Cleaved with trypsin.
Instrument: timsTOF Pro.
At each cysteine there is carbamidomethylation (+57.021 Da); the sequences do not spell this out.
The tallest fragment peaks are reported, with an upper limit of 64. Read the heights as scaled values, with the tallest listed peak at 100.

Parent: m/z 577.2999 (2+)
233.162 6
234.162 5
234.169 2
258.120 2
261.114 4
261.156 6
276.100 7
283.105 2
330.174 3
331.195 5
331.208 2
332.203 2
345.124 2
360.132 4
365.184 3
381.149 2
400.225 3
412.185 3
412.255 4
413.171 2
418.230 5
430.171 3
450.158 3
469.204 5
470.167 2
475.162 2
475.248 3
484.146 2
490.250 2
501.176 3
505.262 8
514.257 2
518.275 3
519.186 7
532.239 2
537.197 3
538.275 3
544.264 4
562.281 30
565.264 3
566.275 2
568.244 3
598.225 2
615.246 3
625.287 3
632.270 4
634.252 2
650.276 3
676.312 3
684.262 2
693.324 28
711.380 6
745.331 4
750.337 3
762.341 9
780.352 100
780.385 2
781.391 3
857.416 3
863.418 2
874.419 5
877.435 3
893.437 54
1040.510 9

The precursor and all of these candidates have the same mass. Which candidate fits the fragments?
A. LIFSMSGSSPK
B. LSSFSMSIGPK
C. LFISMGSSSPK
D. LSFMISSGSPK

C, sequence LFISMGSSSPK. Matched b and y ions: 7 for A, 1 for B, 9 for C and 4 for D.

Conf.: secure
Ion assignments: {"y3": 331.20, "y4": 418.23, "y5": 505.26, "y6": 562.28, "y7": 693.32, "y8": 780.35, "y9": 893.44, "y10": 1040.51, "b2": 261.16, "y4-H2O": 400.23, "y6-H2O": 544.26, "y8-H2O": 762.34, "a2": 233.16, "int(SMG)": 276.10}